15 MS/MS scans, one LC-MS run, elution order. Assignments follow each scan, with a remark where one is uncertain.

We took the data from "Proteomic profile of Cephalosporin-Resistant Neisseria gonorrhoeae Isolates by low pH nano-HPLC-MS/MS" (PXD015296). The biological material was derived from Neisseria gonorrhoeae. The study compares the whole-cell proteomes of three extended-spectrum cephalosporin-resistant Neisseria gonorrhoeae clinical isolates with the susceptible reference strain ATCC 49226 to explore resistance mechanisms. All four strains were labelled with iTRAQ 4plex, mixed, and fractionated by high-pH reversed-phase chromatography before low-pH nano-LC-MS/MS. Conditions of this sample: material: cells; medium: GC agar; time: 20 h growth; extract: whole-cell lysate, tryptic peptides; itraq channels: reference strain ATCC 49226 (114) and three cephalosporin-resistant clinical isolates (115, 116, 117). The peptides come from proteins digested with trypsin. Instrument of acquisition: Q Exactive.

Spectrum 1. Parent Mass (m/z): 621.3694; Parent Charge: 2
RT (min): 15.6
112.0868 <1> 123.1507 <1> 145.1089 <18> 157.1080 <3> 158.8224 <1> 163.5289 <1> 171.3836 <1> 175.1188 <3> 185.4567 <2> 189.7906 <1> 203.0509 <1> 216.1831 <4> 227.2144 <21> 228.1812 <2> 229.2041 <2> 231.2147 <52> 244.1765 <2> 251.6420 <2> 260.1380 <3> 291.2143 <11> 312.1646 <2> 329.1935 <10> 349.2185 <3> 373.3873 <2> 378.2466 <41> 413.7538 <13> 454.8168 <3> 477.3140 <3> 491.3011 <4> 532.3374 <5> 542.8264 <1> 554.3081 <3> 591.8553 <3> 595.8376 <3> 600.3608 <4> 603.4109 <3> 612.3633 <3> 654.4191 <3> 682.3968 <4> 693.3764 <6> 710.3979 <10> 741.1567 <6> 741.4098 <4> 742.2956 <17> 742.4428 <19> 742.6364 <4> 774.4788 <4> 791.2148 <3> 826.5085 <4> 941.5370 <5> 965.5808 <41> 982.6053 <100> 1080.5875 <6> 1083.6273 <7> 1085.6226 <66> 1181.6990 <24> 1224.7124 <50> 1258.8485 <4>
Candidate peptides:
- (+144.10)-DK(+144.10)PQRPGR: 80%
Fragment ions:
112.0868 <1>[R-NH3 immonium] 123.1507 <1>[unknown] 145.1089 <18>[tag ion] 157.1080 <3>[y1-H2O] 158.8224 <1>[unknown] 163.5289 <1>[unknown] 171.3836 <1>[unknown] 175.1188 <3>[y1] 185.4567 <2>[unknown] 189.7906 <1>[unknown] 203.0509 <1>[unknown] 216.1831 <4>[unknown] 227.2144 <21>[unknown] 228.1812 <2>[unknown] 229.2041 <2>[unknown] 231.2147 <52>[unknown] 244.1765 <2>[unknown] 251.6420 <2>[unknown] 260.1380 <3>[b1] 291.2143 <11>[unknown] 312.1646 <2>[y3-NH3] 329.1935 <10>[y3] 349.2185 <3>[unknown] 373.3873 <2>[unknown] 378.2466 <41>[unknown] 413.7538 <13>[unknown] 454.8168 <3>[unknown] 477.3140 <3>[unknown] 491.3011 <4>[unknown] 532.3374 <5>[b2] 542.8264 <1>[unknown] 554.3081 <3>[unknown] 591.8553 <3>[unknown] 595.8376 <3>[unknown] 600.3608 <4>[unknown] 603.4109 <3>[unknown] 612.3633 <3>[p-H2O++] 654.4191 <3>[internal K(+144.10)PQR] 682.3968 <4>[unknown] 693.3764 <6>[y6-NH3] 710.3979 <10>[y6] 741.1567 <6>[unknown] 741.4098 <4>[unknown] 742.2956 <17>[unknown] 742.4428 <19>[unknown] 742.6364 <4>[unknown] 774.4788 <4>[unknown] 791.2148 <3>[unknown] 826.5085 <4>[unknown] 941.5370 <5>[unknown] 965.5808 <41>[y7-NH3] 982.6053 <100>[y7] 1080.5875 <6>[unknown] 1083.6273 <7>[unknown] 1085.6226 <66>[unknown] 1181.6990 <24>[unknown] 1224.7124 <50>[unknown] 1258.8485 <4>[unknown]

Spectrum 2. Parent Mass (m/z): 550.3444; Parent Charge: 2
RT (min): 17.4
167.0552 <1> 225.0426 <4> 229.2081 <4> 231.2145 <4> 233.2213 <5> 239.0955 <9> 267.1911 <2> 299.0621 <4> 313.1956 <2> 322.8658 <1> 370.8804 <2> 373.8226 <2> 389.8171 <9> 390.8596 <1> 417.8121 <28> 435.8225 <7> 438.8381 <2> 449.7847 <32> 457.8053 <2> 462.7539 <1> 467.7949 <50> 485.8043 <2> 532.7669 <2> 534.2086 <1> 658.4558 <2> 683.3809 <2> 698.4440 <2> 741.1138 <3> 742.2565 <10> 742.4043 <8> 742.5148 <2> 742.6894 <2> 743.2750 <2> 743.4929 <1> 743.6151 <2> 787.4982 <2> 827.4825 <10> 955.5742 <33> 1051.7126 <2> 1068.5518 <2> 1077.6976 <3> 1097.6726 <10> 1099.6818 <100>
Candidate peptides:
- (+144.10)-K(+144.10)PSPNLR: 45%
Fragment ions:
167.0552 <1>[unknown] 225.0426 <4>[unknown] 229.2081 <4>[unknown] 231.2145 <4>[unknown] 233.2213 <5>[unknown] 239.0955 <9>[unknown] 267.1911 <2>[unknown] 299.0621 <4>[unknown] 313.1956 <2>[unknown] 322.8658 <1>[unknown] 370.8804 <2>[unknown] 373.8226 <2>[unknown] 389.8171 <9>[unknown] 390.8596 <1>[unknown] 417.8121 <28>[unknown] 435.8225 <7>[unknown] 438.8381 <2>[unknown] 449.7847 <32>[unknown] 457.8053 <2>[unknown] 462.7539 <1>[unknown] 467.7949 <50>[unknown] 485.8043 <2>[unknown] 532.7669 <2>[unknown] 534.2086 <1>[unknown] 658.4558 <2>[unknown] 683.3809 <2>[y6] 698.4440 <2>[b4] 741.1138 <3>[unknown] 742.2565 <10>[unknown] 742.4043 <8>[unknown] 742.5148 <2>[unknown] 742.6894 <2>[unknown] 743.2750 <2>[unknown] 743.4929 <1>[unknown] 743.6151 <2>[unknown] 787.4982 <2>[unknown] 827.4825 <10>[unknown] 955.5742 <33>[unknown] 1051.7126 <2>[unknown] 1068.5518 <2>[unknown] 1077.6976 <3>[unknown] 1097.6726 <10>[unknown] 1099.6818 <100>[p]

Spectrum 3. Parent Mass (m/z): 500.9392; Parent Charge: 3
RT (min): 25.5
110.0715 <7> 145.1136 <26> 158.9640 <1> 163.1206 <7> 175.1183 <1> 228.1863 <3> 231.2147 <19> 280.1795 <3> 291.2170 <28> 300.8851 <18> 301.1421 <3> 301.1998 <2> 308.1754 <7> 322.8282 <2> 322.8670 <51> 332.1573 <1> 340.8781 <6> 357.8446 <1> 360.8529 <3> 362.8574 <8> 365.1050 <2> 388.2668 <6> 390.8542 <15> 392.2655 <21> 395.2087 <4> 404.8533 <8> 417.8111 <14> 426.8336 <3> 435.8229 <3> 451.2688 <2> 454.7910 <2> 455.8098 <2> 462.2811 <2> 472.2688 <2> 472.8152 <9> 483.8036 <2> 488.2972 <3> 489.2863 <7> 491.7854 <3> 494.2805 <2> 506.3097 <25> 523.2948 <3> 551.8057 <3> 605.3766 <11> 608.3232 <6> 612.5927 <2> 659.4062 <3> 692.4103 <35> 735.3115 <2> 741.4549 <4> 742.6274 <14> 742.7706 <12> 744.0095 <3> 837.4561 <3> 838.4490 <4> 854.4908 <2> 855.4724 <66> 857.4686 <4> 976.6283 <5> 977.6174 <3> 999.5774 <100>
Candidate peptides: no confident match

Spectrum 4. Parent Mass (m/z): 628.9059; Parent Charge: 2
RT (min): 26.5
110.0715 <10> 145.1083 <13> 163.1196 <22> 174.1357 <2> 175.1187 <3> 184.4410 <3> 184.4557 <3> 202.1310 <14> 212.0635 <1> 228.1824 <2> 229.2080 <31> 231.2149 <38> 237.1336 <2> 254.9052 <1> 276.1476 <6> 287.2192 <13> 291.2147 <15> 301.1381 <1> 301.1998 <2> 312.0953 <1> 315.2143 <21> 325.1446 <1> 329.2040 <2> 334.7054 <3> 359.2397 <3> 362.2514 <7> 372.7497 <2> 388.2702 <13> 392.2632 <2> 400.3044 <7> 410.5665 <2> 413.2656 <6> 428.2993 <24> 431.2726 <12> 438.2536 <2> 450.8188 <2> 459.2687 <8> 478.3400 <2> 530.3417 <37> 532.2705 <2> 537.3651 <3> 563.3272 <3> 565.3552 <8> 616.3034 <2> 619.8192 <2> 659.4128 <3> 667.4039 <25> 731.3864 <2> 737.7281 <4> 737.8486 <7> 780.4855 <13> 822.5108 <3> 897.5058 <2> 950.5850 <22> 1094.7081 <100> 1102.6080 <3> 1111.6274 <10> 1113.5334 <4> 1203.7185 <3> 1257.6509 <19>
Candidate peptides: no confident match

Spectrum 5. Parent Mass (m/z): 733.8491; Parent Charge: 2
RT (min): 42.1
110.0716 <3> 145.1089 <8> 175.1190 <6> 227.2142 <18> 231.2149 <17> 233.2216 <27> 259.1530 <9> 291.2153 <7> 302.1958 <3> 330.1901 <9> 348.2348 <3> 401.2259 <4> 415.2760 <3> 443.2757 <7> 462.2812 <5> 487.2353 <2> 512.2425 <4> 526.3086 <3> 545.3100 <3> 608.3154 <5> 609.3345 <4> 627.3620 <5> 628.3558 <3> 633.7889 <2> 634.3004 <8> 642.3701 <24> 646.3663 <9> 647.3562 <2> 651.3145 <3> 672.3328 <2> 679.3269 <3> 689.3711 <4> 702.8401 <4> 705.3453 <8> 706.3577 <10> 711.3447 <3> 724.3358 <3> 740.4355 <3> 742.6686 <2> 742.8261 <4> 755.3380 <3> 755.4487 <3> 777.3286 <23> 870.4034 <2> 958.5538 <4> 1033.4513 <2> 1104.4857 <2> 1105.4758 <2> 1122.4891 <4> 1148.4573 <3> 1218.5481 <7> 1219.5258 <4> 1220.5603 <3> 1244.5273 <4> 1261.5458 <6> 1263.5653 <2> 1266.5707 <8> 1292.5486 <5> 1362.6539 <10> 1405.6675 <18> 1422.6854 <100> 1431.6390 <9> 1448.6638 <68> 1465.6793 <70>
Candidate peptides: no confident match

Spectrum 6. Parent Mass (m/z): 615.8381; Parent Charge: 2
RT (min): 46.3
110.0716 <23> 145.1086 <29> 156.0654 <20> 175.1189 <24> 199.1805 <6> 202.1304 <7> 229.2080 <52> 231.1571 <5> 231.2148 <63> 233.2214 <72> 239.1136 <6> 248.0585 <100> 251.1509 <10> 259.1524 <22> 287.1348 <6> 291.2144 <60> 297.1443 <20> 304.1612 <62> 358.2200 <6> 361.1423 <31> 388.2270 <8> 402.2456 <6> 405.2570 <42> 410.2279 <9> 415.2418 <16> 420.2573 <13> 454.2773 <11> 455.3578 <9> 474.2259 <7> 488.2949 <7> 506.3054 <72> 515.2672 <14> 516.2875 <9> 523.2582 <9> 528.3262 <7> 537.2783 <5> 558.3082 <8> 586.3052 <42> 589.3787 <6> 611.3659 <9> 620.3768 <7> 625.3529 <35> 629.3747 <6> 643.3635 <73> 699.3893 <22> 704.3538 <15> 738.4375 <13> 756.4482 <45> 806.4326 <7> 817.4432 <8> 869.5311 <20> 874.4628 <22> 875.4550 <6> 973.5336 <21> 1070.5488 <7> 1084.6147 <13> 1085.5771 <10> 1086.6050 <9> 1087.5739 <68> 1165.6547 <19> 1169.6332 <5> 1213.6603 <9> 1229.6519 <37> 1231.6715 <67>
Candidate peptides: not identified
A peptide near this m/z would explain some peaks: (+144.10)-NVGITLADER (2+, m/z 616.34): y1 175.1189 | y2 304.1612 | b2 358.2200 | b3 415.2418 | b4 528.3262 | b5 629.3747 | y6 704.3538 | y7 817.4432 | y8 874.4628 | y9 973.5336

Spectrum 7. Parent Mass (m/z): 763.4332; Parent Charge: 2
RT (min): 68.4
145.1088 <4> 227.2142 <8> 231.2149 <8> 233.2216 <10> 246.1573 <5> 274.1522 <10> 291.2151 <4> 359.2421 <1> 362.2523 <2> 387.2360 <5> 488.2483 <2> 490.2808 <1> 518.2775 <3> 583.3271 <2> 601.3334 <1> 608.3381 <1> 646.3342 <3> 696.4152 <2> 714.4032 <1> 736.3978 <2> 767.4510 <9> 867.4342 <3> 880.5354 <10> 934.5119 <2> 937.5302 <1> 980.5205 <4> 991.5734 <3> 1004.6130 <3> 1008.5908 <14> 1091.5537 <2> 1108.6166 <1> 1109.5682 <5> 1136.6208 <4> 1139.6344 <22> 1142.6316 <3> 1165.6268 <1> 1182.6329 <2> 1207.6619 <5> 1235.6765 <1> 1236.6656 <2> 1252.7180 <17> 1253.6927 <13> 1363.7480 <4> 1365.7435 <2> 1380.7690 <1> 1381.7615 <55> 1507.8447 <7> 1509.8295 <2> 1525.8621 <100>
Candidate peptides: no confident match

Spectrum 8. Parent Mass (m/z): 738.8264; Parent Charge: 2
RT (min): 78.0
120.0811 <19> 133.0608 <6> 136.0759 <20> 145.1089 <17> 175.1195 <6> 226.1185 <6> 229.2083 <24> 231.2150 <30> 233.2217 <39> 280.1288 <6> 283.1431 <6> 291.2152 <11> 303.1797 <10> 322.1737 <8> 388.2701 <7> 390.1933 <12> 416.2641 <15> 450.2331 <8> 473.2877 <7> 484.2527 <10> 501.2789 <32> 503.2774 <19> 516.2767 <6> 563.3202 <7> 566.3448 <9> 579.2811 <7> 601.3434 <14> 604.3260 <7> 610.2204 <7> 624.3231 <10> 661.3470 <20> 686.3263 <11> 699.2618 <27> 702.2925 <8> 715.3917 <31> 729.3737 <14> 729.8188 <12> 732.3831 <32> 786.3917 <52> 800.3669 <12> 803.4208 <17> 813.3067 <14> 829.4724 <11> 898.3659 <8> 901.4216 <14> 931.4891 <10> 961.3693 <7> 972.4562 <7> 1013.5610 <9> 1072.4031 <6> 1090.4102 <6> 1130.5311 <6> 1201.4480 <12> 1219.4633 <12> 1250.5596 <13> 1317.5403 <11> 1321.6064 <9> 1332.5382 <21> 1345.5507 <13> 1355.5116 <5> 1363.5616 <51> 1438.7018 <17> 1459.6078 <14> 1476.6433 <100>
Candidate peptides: unknown

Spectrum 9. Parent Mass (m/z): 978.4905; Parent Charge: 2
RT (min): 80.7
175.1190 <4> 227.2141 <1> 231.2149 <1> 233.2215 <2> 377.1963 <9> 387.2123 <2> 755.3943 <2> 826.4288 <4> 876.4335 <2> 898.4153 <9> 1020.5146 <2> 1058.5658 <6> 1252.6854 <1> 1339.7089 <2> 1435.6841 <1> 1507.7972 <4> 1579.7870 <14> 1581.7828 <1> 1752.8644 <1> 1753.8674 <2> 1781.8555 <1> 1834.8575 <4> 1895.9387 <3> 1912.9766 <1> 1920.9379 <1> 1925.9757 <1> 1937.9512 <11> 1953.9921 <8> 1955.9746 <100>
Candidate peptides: no confident match

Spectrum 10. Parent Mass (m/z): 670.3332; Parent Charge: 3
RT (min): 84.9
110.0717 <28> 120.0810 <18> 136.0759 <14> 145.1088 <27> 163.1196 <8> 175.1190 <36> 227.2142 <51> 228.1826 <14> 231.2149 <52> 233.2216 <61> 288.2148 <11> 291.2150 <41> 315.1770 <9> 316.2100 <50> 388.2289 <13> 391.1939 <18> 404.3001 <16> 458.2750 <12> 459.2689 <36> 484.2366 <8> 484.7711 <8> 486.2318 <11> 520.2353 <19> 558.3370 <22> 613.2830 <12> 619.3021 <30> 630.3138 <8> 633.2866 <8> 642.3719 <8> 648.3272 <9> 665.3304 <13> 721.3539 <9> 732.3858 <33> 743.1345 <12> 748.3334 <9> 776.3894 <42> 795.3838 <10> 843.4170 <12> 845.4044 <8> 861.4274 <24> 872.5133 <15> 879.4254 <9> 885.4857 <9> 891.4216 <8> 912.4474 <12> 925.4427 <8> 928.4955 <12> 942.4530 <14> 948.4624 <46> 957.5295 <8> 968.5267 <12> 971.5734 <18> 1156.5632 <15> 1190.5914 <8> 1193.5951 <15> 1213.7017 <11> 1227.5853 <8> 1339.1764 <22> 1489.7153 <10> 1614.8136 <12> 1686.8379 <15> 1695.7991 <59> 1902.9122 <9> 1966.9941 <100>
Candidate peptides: not identified

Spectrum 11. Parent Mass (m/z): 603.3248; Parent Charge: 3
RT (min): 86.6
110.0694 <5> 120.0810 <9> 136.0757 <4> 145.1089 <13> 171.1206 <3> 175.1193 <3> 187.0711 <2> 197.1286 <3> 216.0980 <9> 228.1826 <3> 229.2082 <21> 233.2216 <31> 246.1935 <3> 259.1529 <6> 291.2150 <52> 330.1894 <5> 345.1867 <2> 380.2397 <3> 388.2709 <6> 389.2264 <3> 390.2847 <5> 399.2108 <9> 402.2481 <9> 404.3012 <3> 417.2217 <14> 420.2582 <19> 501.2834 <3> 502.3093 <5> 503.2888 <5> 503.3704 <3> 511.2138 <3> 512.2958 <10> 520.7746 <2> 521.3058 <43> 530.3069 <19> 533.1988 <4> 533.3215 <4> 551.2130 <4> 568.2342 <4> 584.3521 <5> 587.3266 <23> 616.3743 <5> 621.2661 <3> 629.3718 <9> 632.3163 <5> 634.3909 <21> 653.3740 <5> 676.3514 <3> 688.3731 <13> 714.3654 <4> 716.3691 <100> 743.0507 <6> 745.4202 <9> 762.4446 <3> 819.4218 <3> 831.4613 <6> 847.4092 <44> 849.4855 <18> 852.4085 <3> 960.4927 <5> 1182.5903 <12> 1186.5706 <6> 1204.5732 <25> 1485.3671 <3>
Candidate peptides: unidentified
A peptide near this m/z would explain some peaks: (+144.10)-NASLGEMISQLTEK(+144.10) (3+, m/z 603.66): y1 291.2150 | b2 330.1894 | b3 417.2217 | y2 420.2582 | y3 521.3058 | b4 530.3069 | b5 587.3266 | y4 634.3909 | b6 716.3691 | y5 762.4446 | b7 847.4092 | y6 849.4855 | b8 960.4927

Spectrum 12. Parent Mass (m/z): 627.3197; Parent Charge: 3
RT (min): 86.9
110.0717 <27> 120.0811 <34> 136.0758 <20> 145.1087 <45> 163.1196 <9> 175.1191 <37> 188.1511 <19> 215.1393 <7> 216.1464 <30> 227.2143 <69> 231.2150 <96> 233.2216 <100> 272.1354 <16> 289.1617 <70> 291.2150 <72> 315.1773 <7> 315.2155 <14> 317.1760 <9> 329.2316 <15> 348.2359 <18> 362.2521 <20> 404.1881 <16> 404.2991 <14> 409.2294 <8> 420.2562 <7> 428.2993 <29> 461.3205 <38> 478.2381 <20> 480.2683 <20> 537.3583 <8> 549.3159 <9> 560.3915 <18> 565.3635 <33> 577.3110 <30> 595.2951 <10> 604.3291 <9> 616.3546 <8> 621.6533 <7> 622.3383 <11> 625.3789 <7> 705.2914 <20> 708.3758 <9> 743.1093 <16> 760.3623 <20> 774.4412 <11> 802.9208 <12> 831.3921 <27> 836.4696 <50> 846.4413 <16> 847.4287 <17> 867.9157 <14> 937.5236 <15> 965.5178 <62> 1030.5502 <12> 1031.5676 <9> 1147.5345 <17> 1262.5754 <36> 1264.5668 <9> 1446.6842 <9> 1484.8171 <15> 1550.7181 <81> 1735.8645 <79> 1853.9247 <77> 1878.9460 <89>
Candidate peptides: unidentified

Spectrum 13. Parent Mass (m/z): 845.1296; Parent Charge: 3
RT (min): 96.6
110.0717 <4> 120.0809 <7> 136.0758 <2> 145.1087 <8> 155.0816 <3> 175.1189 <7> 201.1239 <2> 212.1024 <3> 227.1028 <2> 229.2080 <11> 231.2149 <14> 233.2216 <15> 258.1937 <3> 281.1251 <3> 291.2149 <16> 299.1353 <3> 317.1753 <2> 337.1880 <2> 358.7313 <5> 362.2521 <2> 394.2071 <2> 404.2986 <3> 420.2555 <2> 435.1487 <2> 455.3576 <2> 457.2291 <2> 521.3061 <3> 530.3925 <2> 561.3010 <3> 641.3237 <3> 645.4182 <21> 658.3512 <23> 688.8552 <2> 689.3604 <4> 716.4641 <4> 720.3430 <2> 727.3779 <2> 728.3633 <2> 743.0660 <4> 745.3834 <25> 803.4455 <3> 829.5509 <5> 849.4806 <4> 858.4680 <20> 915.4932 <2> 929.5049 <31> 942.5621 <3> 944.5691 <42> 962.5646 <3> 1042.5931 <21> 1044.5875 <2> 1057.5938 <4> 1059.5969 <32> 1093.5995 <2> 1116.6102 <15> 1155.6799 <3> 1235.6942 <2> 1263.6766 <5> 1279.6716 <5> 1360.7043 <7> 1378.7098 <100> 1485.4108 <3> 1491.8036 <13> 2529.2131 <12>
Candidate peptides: not identified
A peptide near this m/z would explain some peaks: (+144.10)-LK(+144.10)DALDNGFDILALSPGISER (3+, m/z 844.80): y1 175.1189 | b2 530.3925 | y5 561.3010 | b3 645.4182 | y6 658.3512 | y7 745.3834 | y8 858.4680 | y9 929.5049 | b6 944.5691 | y10 1042.5931 | y11 1155.6799

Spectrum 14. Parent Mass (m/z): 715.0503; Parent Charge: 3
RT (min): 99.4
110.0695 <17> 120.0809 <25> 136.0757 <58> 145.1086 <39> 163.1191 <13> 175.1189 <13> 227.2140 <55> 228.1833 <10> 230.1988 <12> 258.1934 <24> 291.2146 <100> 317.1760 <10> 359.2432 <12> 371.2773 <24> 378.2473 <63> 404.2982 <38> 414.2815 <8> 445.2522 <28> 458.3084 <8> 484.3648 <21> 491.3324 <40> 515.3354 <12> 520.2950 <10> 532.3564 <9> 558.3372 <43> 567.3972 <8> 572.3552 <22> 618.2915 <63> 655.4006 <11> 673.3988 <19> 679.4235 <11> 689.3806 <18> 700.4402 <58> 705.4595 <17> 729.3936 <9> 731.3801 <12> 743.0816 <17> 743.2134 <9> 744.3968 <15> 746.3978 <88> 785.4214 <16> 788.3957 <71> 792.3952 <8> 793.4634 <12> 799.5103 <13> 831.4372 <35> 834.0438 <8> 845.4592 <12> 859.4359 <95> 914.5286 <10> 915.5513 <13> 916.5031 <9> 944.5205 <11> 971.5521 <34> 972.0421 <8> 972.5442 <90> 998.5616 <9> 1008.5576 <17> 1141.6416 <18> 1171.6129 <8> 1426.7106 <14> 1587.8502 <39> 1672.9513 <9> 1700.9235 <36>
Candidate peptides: no peptide assigned

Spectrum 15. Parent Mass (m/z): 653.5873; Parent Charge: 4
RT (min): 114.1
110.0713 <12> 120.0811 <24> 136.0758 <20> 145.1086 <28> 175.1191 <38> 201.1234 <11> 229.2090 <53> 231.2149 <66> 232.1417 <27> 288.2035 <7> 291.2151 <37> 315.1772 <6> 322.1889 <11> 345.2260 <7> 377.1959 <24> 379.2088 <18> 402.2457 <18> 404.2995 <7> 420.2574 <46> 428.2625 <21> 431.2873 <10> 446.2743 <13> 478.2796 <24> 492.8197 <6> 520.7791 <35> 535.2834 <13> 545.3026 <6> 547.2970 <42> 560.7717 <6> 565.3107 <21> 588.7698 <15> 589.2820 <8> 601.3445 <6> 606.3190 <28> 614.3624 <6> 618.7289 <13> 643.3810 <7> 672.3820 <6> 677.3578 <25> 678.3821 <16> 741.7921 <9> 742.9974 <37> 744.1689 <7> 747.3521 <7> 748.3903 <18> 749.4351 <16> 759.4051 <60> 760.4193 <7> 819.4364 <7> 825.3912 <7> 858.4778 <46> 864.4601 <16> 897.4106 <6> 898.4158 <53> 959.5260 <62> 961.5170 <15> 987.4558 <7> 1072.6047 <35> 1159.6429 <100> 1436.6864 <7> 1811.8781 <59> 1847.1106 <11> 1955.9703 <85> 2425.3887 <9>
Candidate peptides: none found